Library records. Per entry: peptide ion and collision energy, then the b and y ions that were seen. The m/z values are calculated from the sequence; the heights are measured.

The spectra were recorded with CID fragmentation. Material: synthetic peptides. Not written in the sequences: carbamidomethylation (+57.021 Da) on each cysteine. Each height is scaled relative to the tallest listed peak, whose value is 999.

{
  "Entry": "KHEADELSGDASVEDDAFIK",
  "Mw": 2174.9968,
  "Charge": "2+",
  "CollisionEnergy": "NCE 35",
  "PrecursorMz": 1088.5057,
  "mz": [395.204,407.265,466.241,478.302,541.741,577.260,581.268,593.329,605.285,620.776,670.310,677.312,708.356,710.310,733.854,734.831,792.345,823.394,837.399,849.858,885.377,910.427,936.467,955.929,958.911,967.448,1015.453,1023.499,1024.458,1094.536,1153.512,1209.563,1240.544,1266.585,1339.612,1353.617,1466.701,1468.655,1583.682,1595.744,1698.709,1710.771,1769.746,1781.808,1910.850,1916.814],
  "h": [23,46,23,103,11,69,69,138,11,23,34,11,80,69,11,23,23,92,92,46,69,230,69,46,230,80,390,92,999,161,161,69,57,149,80,230,115,103,115,138,92,11,34,92,126,34],
  "assignment": ["b3","y3","b4","y4","b10++","b11++","b5","y5","y11++","b12++","b13++","y13++","y6","b6","y14++","b14++","b15++","b7","y7","b16++","b17++","b8","y8","y18++","b18++","b9","b19++","y9","y19++","y10","b11","y11","b12","y12","b13","y13","y14","b14","b15","y15","b16","y16","b17","y17","y18","b18"]
}

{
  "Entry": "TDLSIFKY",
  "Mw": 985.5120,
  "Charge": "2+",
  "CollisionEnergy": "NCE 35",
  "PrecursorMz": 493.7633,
  "mz": [182.081,217.082,285.668,310.176,329.184,330.166,385.726,403.226,417.198,443.239,457.245,530.282,570.329,657.361,677.350,770.445,805.445,885.472],
  "h": [549,470,20,330,20,290,60,280,180,10,739,220,440,999,340,979,799,50],
  "assignment": ["y1","b2","y4++","y2","y5++","b3","y6++","b7++","b4","y7++","y3","b5","y4","y5","b6","y6","b7","y7"]
}

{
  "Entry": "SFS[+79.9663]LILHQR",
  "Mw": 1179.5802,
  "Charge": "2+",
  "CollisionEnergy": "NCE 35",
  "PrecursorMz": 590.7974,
  "mz": [175.119,235.108,277.164,303.178,333.706,390.248,402.106,439.712,440.236,473.747,503.742,515.190,547.281,553.320,628.274,666.405,741.358,779.489,878.417,946.487,1006.476],
  "h": [40,120,20,270,50,280,90,30,689,460,130,70,160,999,120,420,40,749,120,60,60],
  "assignment": ["y1","b2","y4++","y2","y5++","y6++","b3","b7++","y3","y7++","b8++","b4","y8++","y4","b5","y5","b6","y6","b7","y7","b8"]
}

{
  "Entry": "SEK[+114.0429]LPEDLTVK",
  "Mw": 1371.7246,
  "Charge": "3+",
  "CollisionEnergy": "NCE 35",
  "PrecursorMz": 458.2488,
  "mz": [147.113,217.082,230.660,246.181,286.656,288.174,335.182,347.229,399.703,401.221,513.759,564.283,572.304,575.340,578.832,613.817,643.354,704.383,801.435],
  "h": [10,130,10,10,120,70,40,40,80,999,30,70,390,160,490,10,10,80,220],
  "assignment": ["y1","b2","y4++","y2","b4++","y5++","b5++","y3","b6++","y7++","b8++","b9++","b4","y5","y9++","b10++","y10++","y6","y7"]
}

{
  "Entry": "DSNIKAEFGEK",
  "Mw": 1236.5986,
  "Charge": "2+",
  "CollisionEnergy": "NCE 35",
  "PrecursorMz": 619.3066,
  "mz": [203.066,276.155,315.166,317.109,333.177,404.714,430.193,461.256,480.245,481.733,518.277,546.254,558.288,561.793,609.288,629.325,680.325,758.368,808.420,905.436,921.504,962.458,1035.547,1091.500],
  "h": [20,20,20,200,80,70,140,70,460,110,320,20,20,929,160,50,789,200,999,40,200,30,30,90],
  "assignment": ["b2","y2","b6++","b3","y3","y7++","b4","y8++","y4","b9++","y9++","b10++","b5","y10++","y5","b6","y6","b7","y7","b8","y8","b9","y9","b10"]
}

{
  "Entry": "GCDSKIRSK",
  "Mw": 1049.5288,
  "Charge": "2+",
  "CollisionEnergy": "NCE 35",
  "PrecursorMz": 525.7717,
  "mz": [218.059,234.145,331.152,333.086,359.732,390.246,409.203,417.246,420.118,452.719,497.261,503.330,548.213,631.425,661.297,718.457,817.398,833.484,904.431],
  "h": [321,107,36,285,535,714,178,357,250,357,285,999,71,392,321,963,285,571,143],
  "assignment": ["b2","y2","b6++","b3","y6++","y3","b7++","y7++","b4","b8++","y8++","y4","b5","y5","b6","y6","b7","y7","b8"]
}

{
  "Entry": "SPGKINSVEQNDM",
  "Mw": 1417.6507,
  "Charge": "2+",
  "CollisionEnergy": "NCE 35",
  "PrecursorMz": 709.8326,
  "mz": [370.208,379.128,483.293,507.187,577.794,597.336,617.790,635.307,636.229,666.317,684.367,735.298,783.436,822.330,912.479,936.373,1040.537,1049.457,1234.573],
  "h": [105,105,158,158,158,315,53,999,315,158,105,105,946,158,473,158,263,53,53],
  "assignment": ["b4","y3","b5","y4","b11++","b6","y11++","b12++","y5","y12++","b7","y6","b8","y7","b9","y8","b10","y9","y11"]
}

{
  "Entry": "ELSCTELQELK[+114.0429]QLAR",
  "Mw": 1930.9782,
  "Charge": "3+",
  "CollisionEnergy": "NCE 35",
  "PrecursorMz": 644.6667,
  "mz": [243.134,246.156,359.240,365.222,421.764,486.285,487.299,490.197,550.315,591.244,606.857,671.378,720.287,721.902,723.351,729.437,787.380,801.917,842.521,843.922,845.433,879.441,901.975,961.430,971.563,1090.472,1203.556],
  "h": [93,151,128,407,256,279,395,12,221,46,616,511,23,802,46,46,35,372,12,23,999,23,35,23,23,12,12],
  "assignment": ["b2","y2","y3","y5++","y6++","y7++","y4","b4","y8++","b5","y9++","y10++","b6","y11++","b11++","y5","b12++","y12++","y6","b13++","y13++","b14++","y14++","b8","y7","b9","b10"]
}

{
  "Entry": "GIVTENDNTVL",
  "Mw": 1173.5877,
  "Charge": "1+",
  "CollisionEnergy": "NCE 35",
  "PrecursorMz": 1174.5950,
  "mz": [500.271,614.314,675.331,729.341,804.373,843.384,905.421,944.432,1004.490,1043.500],
  "h": [23,34,69,92,34,80,138,368,57,999],
  "assignment": ["b5","b6","y6","b7","y7","b8","y8","b9","y9","b10"]
}